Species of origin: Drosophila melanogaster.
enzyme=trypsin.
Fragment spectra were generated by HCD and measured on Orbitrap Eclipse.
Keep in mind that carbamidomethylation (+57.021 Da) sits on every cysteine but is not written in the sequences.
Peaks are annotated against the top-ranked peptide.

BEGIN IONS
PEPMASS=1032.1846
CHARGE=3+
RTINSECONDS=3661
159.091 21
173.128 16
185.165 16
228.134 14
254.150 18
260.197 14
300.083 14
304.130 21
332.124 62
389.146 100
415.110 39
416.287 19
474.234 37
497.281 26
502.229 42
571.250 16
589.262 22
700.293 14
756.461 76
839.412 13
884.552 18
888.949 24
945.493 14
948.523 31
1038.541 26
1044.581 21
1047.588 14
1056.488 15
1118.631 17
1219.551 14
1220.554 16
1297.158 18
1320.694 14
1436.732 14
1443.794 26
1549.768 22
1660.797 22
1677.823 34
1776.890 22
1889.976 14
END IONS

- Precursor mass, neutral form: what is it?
  The value is 3093.532 Da, the product of (m/z − 1.00728) and 3.

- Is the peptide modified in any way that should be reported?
  Yes, it has cyclisation to pyroglutamate on the N-terminus.

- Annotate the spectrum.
  y2 +LK = 260.197, y4 +GV = 416.287, y8 = 756.461, y9 +K = 884.552, y10 +C = 1044.581, y12 +EF = 1320.694, y14 +ND = 1549.768, y15 +Q = 1677.823, y15^2 = 839.412, y16 +V = 1776.890, y16^2 = 888.949, y17 +L = 1889.976, y17^2 = 945.493, y19^2 +SV = 1038.541, y24^2 = 1297.158, b3 +[-17.0265]-QGY = 332.124, b4 +G = 389.146, b5 +L = 502.229, b6 +S = 589.262, y15-17 = 1660.797, b6-18 = 571.250, b7-18 = 700.293, a3 = 304.130, a5 = 474.234, int. VQ = 228.134

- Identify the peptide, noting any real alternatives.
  {"[-17.0265]-QGYGLSESTLSVLVQNDEFCKPGSVGVLK": "99%"}